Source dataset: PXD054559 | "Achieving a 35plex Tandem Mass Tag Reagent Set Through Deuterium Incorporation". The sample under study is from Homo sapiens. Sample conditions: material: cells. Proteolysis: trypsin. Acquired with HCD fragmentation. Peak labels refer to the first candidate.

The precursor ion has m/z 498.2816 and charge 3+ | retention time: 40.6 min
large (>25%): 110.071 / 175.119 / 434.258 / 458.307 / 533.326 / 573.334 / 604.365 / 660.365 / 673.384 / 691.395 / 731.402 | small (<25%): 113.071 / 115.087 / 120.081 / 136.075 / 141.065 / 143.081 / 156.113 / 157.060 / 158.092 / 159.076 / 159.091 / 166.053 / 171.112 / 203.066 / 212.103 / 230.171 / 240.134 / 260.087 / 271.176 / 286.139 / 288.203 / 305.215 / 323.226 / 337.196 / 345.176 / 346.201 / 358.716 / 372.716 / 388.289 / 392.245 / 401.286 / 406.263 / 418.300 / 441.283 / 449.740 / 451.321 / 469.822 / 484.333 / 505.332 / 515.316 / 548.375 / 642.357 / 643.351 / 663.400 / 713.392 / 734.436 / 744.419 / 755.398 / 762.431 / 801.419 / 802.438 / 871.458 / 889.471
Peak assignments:
m/z 115.09: AA-CO internal
m/z 141.07: AS-H2O internal
m/z 143.08: AA internal
m/z 158.09: y_1-NH3
m/z 159.08: AS internal
m/z 171.11: VA internal
m/z 175.12: y_1
m/z 203.07: SD internal
m/z 260.09: SDG internal
m/z 271.18: y_2-NH3
m/z 286.14: DGL internal
m/z 288.20: y_2
m/z 305.22: intact tag
m/z 401.29: y_3
m/z 406.26: a_1
m/z 434.26: b_1
m/z 441.28: y_4-NH3
m/z 458.31: y_4
m/z 505.33: a_2
m/z 515.32: b_2-H2O
m/z 533.33: b_2
m/z 573.33: y_5
m/z 604.37: b_3
m/z 642.36: y_6-H2O
m/z 660.37: y_6
m/z 663.40: a_4
m/z 673.38: b_4-H2O
m/z 691.40: b_4
m/z 713.39: y_7-H2O
m/z 731.40: y_7
m/z 734.44: a_5
m/z 744.42: b_5-H2O
m/z 762.43: b_5
m/z 802.44: y_8
m/z 871.46: y_9-H2O
m/z 889.47: y_9
Proposed sequence: [TMTpro]-EVASAASDGLLR (prob. 0.99)
Mods: a TMTpro tag on the N-terminus; Monoisotopic mass: 1491.8218 Da; Error: +0.8 ppm; Intensity explained: 80%; Bond coverage: 11 of 11; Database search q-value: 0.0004; Source protein: Pleckstrin homology domain-containing family O member 2 (PLEKHO2, Q8TD55); Location: 161-172; Protein's organism: Homo sapiens; Neutral mass: 1491.823 Da; Stretches of unproven order: none